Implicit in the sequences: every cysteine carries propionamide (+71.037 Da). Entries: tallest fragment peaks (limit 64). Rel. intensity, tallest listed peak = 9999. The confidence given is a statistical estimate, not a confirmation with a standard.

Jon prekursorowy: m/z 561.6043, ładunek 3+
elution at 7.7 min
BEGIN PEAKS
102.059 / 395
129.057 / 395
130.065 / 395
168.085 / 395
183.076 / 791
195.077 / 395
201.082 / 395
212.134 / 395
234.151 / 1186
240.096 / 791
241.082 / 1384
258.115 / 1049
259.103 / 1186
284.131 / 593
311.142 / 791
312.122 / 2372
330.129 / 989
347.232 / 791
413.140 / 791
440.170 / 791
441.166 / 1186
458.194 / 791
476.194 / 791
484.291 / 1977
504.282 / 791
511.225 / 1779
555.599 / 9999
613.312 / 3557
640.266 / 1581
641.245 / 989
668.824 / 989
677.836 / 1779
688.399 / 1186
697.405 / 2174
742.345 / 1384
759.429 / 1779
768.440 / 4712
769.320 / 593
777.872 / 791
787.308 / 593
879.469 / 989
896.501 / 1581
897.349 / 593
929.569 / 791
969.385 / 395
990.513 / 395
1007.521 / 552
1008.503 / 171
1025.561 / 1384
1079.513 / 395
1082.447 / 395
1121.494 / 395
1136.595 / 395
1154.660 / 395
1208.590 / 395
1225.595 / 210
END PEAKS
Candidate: QAEEAEEQANVHLSK
Probability: 0.99
Molecular formula: C69H111N21O28
Intensity explained: 70%
Cleavages seen: 9 of 14
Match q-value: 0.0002
Residues whose order the peaks leave open: A5-E7, N10-V11, L13-K15
Annotation:
183.076	b2-NH3
312.122	b3-NH3
330.129	int(AEE)
347.232	y3
440.170	b4-H2O
441.166	b4-NH3
458.194	b4
484.291	y4
511.225	b5-H2O
555.599	precursor-H2O+++
613.312	y11++
640.266	b6-H2O
641.245	b6-NH3
668.824	y12-H2O++
677.836	y12++
697.405	y6
742.345	y13++
768.440	y7
777.872	y14++
787.308	b7
879.469	y8-NH3
896.501	y8
897.349	b8-H2O
969.385	b9-NH3
1007.521	y9-H2O
1008.503	y9-NH3
1082.447	b10-H2O
1208.590	y11-NH3
1225.595	y11

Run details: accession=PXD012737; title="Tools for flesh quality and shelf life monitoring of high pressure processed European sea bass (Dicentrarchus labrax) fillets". Biological source: Dicentrarchus labrax. Sample conditions: run type: pooled QC. Digestion enzyme: trypsin. Instrument | TripleTOF 5600.